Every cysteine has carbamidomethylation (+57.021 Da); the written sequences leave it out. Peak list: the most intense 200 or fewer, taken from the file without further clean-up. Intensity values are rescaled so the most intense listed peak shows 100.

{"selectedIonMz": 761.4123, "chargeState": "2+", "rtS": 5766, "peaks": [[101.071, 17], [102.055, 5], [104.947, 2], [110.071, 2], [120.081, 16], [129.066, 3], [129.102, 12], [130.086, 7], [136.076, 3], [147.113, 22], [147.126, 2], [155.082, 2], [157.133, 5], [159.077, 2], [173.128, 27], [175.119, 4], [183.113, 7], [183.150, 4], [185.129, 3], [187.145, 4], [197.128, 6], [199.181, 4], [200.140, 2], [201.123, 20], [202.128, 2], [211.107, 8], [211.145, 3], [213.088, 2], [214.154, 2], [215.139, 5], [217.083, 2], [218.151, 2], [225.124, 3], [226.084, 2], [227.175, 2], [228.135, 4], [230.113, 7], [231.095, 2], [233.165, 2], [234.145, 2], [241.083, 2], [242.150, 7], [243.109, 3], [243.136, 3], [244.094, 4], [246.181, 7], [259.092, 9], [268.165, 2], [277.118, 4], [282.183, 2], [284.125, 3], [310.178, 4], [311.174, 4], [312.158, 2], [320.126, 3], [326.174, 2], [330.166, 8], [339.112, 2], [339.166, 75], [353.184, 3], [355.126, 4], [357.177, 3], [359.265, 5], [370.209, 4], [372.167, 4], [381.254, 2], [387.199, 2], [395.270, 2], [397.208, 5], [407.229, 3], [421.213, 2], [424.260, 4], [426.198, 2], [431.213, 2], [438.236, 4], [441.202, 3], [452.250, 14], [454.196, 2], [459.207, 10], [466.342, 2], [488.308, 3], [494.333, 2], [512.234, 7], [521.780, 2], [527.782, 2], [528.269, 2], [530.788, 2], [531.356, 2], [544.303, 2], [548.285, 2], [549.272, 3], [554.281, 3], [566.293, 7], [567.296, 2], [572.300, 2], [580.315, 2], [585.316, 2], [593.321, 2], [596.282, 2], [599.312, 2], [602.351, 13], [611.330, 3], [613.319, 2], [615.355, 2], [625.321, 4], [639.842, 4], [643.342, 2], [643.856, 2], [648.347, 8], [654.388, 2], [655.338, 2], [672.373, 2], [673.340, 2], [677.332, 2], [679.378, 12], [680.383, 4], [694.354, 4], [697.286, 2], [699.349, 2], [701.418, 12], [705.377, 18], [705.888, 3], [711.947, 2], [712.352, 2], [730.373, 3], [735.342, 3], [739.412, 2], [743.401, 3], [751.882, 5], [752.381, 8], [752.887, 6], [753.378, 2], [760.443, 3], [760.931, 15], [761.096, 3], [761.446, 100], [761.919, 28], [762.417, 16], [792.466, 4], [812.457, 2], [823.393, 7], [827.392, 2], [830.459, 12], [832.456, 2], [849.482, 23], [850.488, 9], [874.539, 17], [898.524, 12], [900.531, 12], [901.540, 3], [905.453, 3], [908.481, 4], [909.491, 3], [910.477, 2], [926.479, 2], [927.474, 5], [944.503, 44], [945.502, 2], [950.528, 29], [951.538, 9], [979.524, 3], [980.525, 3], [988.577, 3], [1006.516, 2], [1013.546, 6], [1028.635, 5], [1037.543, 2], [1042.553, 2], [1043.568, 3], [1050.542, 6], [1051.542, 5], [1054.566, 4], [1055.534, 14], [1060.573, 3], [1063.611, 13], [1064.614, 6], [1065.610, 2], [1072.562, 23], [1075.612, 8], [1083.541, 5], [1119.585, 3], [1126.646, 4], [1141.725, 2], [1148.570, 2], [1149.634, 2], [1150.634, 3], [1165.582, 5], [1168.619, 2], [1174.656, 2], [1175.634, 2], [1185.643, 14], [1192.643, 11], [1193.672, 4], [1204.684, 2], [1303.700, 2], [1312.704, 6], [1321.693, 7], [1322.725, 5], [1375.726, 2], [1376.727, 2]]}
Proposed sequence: SLEELTGILQQYK
How sure: 99%
PTMs: none
Monoisotopic mass: 1520.8086 Da
Explained intensity: 27%
Backbone bonds with an ion: 11 of 12
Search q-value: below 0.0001
Order not shown by the fragments: S1-L2
Marked peaks:
m/z 950.528: y8
m/z 173.128: a2
m/z 849.482: y7
m/z 147.113: y1
m/z 201.123: b2
m/z 101.071: imm. Q
m/z 1063.611: y9
m/z 679.378: y5
m/z 129.102: y1-H2O
m/z 1192.643: y10
m/z 459.207: b4
m/z 951.538: y8 isotope
m/z 850.488: y7 isotope
m/z 330.166: b3
m/z 1321.693: y11
m/z 130.086: y1-NH3
m/z 183.113: b2-H2O
m/z 566.293: y4
m/z 1064.614: y9 isotope
m/z 102.055: imm. E
m/z 680.383: y5 isotope
m/z 792.466: y6
m/z 310.178: y2
m/z 438.236: y3
m/z 370.209: int(LQQ)
m/z 549.272: y4-NH3
m/z 136.076: imm. Y
m/z 730.373: b7
m/z 441.202: b4-H2O
m/z 554.281: b5-H2O
m/z 572.300: b5
m/z 1065.610: y9 2nd isotope
m/z 673.340: b6
m/z 567.296: y4 isotope
m/z 312.158: b3-H2O
m/z 1303.700: y11-H2O
m/z 548.285: y4-H2O
m/z 202.128: b2 isotope
m/z 1175.634: y10-NH3
m/z 1174.656: y10-H2O
m/z 712.352: b7-H2O
m/z 1375.726: b12
m/z 431.213: a4
m/z 655.338: b6-H2O
m/z 832.456: y7-NH3
m/z 421.213: y3-NH3
Further peaks fit a co-eluting peptide: LPGELDPEIVELAK [z=2] - b2 211.145, y2 218.151, b3 268.165, b4 397.208, b6 625.321, y8 898.524, y9 1013.546, y12 1312.704, b13 1376.727

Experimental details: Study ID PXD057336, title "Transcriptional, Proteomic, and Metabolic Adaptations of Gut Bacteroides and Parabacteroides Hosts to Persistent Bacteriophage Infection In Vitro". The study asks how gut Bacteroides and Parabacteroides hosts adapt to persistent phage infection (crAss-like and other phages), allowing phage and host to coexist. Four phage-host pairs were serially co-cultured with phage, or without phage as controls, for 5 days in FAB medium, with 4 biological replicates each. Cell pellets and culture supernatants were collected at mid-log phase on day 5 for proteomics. Enzyme: trypsin. Setup: Orbitrap Exploris 480, HCD.